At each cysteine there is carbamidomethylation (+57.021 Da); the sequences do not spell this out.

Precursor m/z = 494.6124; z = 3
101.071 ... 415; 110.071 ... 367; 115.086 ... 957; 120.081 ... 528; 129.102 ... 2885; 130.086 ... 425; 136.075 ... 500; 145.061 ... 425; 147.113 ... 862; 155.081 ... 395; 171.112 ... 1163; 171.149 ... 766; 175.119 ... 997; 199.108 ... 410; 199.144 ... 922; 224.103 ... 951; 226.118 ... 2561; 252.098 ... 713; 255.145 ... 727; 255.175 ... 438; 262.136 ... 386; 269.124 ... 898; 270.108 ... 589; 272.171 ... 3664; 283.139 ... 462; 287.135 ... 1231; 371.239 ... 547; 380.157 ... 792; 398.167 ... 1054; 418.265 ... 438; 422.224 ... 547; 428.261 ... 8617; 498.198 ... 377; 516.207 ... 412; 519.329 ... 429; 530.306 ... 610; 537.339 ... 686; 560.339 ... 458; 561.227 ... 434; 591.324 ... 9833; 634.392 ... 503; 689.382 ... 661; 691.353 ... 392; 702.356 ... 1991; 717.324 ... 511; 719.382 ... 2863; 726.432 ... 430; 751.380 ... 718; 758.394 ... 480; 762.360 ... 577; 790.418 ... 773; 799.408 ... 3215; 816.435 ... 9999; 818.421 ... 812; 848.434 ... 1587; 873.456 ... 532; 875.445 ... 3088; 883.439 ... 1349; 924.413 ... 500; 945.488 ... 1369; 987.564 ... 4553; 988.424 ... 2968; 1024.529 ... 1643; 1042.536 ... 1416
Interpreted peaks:
129.102	y1-H2O
130.086	y1-NH3
147.113	y1
422.224	y4
519.329	b5-H2O
537.339	b5
634.392	b6
751.380	y7
848.434	y8
945.488	y9
1024.529	y10-H2O
1042.536	y10
Putative IDs: {"LKPTPPPSEITSSK": "strong, 90%"}
Calculated monoisotopic mass: 1480.8137 Da
Error: +1.1 ppm
Intensity explained: 14%
Backbone bonds with an ion: 6 of 13
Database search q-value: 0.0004
Measured neutral mass: 1480.815 Da

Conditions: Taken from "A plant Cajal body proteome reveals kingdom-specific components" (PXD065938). The sample was sourced from Nicotiana benthamiana. The sample: material: leaf nuclear fractions and isolated Cajal bodies; extract: fluorescence-activated sorted nuclei and particles, crosslink reversed; method: label-free, Orbitrap Exploris 480, top20 HCD; pooled peak list. The peptides come from proteins digested with trypsin. Charge deconvolution was applied to those fragments whose charge was readable.